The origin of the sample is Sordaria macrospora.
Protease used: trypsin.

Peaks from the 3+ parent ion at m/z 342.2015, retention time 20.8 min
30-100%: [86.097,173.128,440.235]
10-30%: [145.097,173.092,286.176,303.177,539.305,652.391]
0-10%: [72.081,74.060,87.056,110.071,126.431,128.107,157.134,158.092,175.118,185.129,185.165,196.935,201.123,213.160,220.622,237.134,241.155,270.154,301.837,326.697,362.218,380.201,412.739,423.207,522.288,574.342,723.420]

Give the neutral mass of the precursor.
Subtract 1.00728 from the m/z and multiply the result by 3: 1023.583 Da.

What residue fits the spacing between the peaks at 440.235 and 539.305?
Delta = 99.070; match: valine (V) (residue mass 99.068).

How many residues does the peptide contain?
Residues: 10.

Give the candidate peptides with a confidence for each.
SITALVHGAR (confidence 0.99)

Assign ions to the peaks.
72.081,V immonium
74.060,T immonium
86.097,L/I immonium
110.071,H immonium
145.097,internal TA-CO
157.134,internal AL-CO
158.092,y1-NH3
173.092,internal TA
173.128,a2
175.118,y1
185.129,internal AL
185.165,internal LV-CO
201.123,b2
213.160,internal LV
220.622,y4++
237.134,internal VH
270.154,y5++
286.176,internal ITA
303.177,y3
326.697,y6++
362.218,y7++
412.739,y8++
423.207,y4-NH3
440.235,y4
539.305,y5
652.391,y6
723.420,y7